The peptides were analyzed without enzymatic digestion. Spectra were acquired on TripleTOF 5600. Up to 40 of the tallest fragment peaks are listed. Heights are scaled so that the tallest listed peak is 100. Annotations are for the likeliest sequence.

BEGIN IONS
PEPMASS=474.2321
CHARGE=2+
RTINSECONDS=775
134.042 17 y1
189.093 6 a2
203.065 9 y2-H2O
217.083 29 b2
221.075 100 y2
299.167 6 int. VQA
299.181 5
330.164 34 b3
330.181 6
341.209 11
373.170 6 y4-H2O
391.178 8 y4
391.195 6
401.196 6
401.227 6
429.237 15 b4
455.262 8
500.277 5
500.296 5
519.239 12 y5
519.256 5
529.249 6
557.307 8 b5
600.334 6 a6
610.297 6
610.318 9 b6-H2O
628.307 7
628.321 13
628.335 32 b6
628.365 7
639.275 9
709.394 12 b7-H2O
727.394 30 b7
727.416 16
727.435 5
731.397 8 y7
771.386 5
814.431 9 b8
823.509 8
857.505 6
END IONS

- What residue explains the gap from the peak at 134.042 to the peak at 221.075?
  The residue matching the gap of 87.033 is serine (S), residue mass 87.032.

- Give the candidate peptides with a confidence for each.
  SELVQAVSD
Confidence: 99%